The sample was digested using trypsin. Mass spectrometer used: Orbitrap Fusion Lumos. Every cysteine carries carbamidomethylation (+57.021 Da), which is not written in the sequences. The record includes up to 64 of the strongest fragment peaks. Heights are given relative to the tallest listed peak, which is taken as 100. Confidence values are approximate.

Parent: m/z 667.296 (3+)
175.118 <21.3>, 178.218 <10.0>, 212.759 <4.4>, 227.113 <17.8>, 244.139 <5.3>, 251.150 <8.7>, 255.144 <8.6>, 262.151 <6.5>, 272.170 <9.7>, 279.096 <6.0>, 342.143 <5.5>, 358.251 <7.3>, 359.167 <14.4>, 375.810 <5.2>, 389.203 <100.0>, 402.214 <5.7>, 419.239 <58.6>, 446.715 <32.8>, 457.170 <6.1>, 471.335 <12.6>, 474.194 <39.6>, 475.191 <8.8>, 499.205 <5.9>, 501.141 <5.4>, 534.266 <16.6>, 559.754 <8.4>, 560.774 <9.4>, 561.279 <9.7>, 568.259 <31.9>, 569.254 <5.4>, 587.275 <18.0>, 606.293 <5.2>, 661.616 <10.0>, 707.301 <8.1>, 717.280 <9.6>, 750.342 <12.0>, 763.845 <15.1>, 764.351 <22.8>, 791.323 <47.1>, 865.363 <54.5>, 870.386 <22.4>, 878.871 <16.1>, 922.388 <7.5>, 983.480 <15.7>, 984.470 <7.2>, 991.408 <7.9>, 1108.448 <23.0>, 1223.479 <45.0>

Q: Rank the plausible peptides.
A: SRDDLYDQDDSRDFPR
Conf.: 0.99

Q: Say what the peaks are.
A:
175.12	y1
227.11	b2-NH3
244.14	b2
255.14	y2-NH3
272.17	y2
279.10	internal YD
342.14	b3-NH3
359.17	b3
389.20	y6^2
402.21	y3-NH3
419.24	y3
446.72	y7^2
457.17	b4-NH3
474.19	b4
534.27	y4
568.26	y9^2
587.28	b5
661.62	precursor-NH3^3
707.30	y11^2
750.34	b6
763.85	y12^2
764.35	y12^2 iso1
791.32	b13^2
865.36	b7
878.87	y14^2
1108.45	b9
1223.48	b10

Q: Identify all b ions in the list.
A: b2, b3, b4, b5, b6, b7, b9, b10 and b13.

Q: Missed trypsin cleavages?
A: 2 missed, following R2 and R12.

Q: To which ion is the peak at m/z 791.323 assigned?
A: The ion b13^2 gives the peak at m/z 791.323; it corresponds to the first 13 residues (SRDDLYDQDDSRD), charge 2+.